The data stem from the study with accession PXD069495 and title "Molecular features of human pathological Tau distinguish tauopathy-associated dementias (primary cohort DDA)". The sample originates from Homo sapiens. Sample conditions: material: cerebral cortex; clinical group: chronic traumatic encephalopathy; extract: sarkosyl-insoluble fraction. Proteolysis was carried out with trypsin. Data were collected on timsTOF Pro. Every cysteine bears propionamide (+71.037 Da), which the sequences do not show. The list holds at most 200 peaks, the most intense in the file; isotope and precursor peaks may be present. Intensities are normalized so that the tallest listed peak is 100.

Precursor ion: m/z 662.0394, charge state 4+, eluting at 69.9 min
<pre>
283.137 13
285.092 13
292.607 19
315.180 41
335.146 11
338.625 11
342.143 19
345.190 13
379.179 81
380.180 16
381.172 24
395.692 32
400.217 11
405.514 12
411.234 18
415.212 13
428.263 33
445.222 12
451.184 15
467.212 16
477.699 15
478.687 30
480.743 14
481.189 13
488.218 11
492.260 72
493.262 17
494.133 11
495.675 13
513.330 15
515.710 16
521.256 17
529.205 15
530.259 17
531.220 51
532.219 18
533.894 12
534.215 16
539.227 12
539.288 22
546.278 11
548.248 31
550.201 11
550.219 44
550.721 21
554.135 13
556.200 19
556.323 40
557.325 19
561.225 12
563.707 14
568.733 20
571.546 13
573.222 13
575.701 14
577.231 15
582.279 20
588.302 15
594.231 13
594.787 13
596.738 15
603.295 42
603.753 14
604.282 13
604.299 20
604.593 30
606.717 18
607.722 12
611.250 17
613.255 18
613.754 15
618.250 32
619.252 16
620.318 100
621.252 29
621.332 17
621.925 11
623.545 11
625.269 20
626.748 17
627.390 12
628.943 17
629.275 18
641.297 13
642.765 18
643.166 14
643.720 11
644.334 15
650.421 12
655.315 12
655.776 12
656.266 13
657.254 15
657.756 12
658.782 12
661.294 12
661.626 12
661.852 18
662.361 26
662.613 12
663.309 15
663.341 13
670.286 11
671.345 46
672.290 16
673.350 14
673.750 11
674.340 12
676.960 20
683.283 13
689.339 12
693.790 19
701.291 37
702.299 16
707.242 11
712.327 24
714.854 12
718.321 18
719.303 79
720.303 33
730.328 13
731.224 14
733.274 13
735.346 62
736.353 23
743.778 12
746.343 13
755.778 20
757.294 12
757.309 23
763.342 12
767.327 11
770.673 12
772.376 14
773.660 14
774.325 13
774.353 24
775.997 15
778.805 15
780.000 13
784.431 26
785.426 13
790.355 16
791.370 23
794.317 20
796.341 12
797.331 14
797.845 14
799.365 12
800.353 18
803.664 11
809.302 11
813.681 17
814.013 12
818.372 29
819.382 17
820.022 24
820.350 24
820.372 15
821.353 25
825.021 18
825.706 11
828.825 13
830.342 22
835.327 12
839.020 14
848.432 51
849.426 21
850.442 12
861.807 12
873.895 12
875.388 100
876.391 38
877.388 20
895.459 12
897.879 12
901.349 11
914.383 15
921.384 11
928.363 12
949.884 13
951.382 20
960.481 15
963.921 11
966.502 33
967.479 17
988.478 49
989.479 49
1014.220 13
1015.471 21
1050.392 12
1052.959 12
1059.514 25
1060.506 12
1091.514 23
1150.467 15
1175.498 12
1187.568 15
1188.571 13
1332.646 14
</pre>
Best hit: YTEHSTVGLAQQWDQLDQLGM(ox)R, carrying an iron(III) ion in place of three protons (+52.911 Da) at an undetermined site
Reliability: 0.90
Alternative assignments: -
From protein: Spectrin alpha chain, non-erythrocytic 1 (SPTAN1, Q13813) | Protein positions: 2282-2303 | Protein's organism: Homo sapiens
Matched peaks: 379.179 = y3; 492.260 = y4; 620.318 = y5; 735.346 = y6; 848.432 = y7; 914.383 = y15^2+; 963.921 = y16^2+; 531.220 = b4; 618.250 = b5; 719.303 = b6; 818.372 = b7; 875.388 = b8; 988.478 = b9; 1059.514 = b10; 530.259 = b10^2+; 1187.568 = b11; 835.327 = b14^2+; 315.180 = y3-CH4SO; 428.263 = y4-CH4SO; 556.323 = y5-CH4SO; 603.295 = y5-NH3; 671.345 = y6-CH4SO; 718.321 = y6-NH3; 784.431 = y7-CH4SO; 563.707 = y9-H2O^2+; 657.254 = y10-NH3^2+; 701.291 = b6-H2O; 800.353 = b7-H2O; 521.256 = b10-H2O^2+; 960.481 = a9; 380.180 = y3 M+1; 493.262 = y4 M+1; 532.219 = b4 M+1; 557.325 = y5-CH4SO M+1; 604.299 = y5-NH3 M+1; 619.252 = b5 M+1; 657.756 = y10-NH3^2+ M+1; 702.299 = b6-H2O M+1; 720.303 = b6 M+1; 736.353 = y6 M+1; 819.382 = b7 M+1; 876.391 = b8 M+1; 877.388 = b8 M+2; 989.479 = b9 M+1; 1188.571 = b11 M+1